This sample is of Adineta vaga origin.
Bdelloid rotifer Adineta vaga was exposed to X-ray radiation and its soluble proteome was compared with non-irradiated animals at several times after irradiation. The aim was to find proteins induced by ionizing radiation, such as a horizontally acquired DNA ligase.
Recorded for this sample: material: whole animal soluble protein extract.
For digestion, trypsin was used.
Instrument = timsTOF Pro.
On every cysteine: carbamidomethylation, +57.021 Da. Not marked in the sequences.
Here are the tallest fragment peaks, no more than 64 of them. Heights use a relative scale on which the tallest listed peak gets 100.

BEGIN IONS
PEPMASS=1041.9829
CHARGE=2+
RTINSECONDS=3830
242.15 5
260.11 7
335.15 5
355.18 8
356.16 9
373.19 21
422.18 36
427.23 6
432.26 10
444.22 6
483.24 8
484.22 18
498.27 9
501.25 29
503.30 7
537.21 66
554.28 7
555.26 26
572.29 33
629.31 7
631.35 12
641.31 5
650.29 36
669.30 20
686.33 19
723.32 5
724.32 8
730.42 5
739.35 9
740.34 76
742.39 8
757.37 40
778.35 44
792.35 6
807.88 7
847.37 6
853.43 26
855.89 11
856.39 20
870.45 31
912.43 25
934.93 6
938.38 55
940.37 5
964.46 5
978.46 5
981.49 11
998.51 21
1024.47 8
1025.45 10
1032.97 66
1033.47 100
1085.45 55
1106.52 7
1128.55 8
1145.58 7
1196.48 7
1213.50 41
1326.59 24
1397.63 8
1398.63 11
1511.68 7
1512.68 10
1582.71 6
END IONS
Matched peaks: 335.15 y2 +CR, 422.18 y3 +S, 537.21 y4 +D, 650.29 y5 +I, 778.35 y6 +Q, 938.38 y7 +C, 1085.45 y8 +F, 1213.50 y9 +Q, 1326.59 y10 +L, 1397.63 y11 +A, 1511.68 y12 +N, 1582.71 y13 +A, 855.89 y14^2+ +Q, 912.43 y15^2+ +L, 260.11 b2 +QM, 373.19 b3 +L, 501.25 b4 +Q, 572.29 b5 +A, 686.33 b6 +N, 757.37 b7 +A, 870.45 b8 +L, 998.51 b9 +Q, 1145.58 b10 +F, 1196.48 y9-NH3, 847.37 y14-NH3^2+, 355.18 b3-H2O, 356.16 b3-NH3, 483.24 b4-H2O, 484.22 b4-NH3, 554.28 b5-H2O, 555.26 b5-NH3, 669.30 b6-NH3, 739.35 b7-H2O, 740.34 b7-NH3, 853.43 b8-NH3, 981.49 b9-NH3, 1128.55 b10-NH3, 1032.97 prec-H2O^2+, 1033.47 prec-NH3^2+, 242.15 internal-LQ, 427.23 internal-LQAN, 444.22 internal-MLQA, 856.39 y14^2+ isotope, 1398.63 y11 isotope, 1512.68 y12 isotope
Sequence: QMLQANALQFCQIDSCR [0.99]
PTMs: only the fixed ones; Molecular formula: C85H139N27O28S3; Bond coverage: 14 of 16; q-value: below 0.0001; Stretches of unproven order: Q1-M2, C16-R17